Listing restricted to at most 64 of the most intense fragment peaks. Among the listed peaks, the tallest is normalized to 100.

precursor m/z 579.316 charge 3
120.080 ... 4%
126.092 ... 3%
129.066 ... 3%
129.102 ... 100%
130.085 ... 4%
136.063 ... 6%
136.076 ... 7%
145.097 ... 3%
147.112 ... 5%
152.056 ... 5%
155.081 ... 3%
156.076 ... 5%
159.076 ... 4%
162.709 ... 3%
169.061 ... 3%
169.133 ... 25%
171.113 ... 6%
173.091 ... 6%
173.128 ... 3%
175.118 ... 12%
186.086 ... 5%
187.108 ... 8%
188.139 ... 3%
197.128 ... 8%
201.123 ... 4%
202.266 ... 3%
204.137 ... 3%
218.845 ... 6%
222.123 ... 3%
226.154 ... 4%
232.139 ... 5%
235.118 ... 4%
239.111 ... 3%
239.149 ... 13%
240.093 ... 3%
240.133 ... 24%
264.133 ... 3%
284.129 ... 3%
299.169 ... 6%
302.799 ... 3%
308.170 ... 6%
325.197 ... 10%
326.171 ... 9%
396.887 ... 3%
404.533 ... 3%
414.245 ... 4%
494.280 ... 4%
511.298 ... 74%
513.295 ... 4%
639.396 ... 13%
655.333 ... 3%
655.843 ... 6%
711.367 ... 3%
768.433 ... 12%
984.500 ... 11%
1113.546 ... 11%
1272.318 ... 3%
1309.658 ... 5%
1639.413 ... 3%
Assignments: 171.113 [b2]; 187.108 [y2]; 299.169 [b3]; 325.197 [y3-H2O]; 326.171 [internal PVE]; 414.245 [y4]; 494.280 [y5-NH3]; 511.298 [y5]; 639.396 [y6]; 655.333 [y12 2+]; 768.433 [y7]; 984.500 [y9]; 1113.546 [y10]; 1309.658 [y12]
Possible peptides:
1) LGQKPVESEEKPARPA: 99%
Mods: none
Molecular formula: C75H126N22O25
Monoisotopic mass: 1734.9264 Da
Explained intensity: 34%
Neutral mass: 1734.926 Da
Peptide ends: one end was not made by the enzyme
Residues whose order the peaks leave open: L1-G2, P5-V6, S8-E9, A13-R14, P15-A16

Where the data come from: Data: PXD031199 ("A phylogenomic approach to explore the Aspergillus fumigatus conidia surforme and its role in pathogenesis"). The sample: material: conidial surface peptides (trypsin shaving); medium: potato dextrose agar. enzyme=trypsin. Spectra were acquired on Q Exactive HF.